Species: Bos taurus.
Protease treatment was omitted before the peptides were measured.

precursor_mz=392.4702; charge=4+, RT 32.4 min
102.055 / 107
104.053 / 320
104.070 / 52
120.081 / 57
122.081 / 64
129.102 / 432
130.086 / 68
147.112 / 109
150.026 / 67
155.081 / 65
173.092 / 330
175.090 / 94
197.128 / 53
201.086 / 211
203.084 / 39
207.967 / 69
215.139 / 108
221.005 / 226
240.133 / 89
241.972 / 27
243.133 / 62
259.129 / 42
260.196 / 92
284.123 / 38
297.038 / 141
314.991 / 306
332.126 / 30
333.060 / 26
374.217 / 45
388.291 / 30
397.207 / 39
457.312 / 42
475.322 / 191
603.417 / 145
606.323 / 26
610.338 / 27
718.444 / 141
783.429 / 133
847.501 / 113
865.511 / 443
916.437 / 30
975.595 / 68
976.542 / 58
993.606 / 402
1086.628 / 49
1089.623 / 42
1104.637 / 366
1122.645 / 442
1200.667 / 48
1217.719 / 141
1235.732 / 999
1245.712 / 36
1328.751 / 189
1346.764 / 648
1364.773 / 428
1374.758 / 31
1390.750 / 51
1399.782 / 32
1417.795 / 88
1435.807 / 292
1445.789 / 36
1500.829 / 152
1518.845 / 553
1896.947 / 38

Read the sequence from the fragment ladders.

Given a precursor m/z of 392.4702 and a charge of 4+, the neutral mass equals 1565.852 Da.

With water plus a proton (19.018) as the starting point, the y ladder from the C-terminus reads:
y1 147.112: +128.094 = K
y2 260.196: +113.084 = L/I
y3 388.291: +128.095 = K
y4 475.322: +87.031 = S
y5 603.417: +128.095 = K
y6 718.444: +115.027 = D
y7 865.511: +147.067 = F
y8 993.606: +128.095 = K
y9 1122.645: +129.039 = E
y10 1235.732: +113.087 = L/I
y11 1364.773: +129.041 = E
y12 1435.807: +71.034 = A
The whole peptide (MH+) lies 131.05 above the last y ion, matching M

In the b series, reading runs from the N-terminus and begins at a proton (1.007):
b2 203.084: +202.077 = a gap consistent with A + M, or C + V, or D + S, or T + T
b3 332.126: +129.042 = E

The assignment is MAEIEKFDKSKLK, and calculation gives its mass as 1565.849 Da. The ladders do not distinguish L from I.

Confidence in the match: almost certain, 99%
Ion assignments: y10 = 1235.732, y11-H2O = 1346.764, y7 = 865.511, y9 = 1122.645, y1-H2O = 129.102, y11 = 1364.773, y8 = 993.606, y9-H2O = 1104.637, int(AE-CO) = 173.092, immonium M = 104.053, y12 = 1435.807, int(AE) = 201.086, y4 = 475.322, y5 = 603.417, y10-H2O = 1217.719, y6 = 718.444, y7-H2O = 847.501, y1 = 147.112, int(EI-CO) = 215.139, immonium E = 102.055, a2 = 175.090, y2 = 260.196, y12-H2O = 1417.795, y8-H2O = 975.595, y1-NH3 = 130.086, int(EI) = 243.133, immonium F = 120.081, y4-H2O = 457.312, b2 = 203.084, y3 = 388.291, b3 = 332.126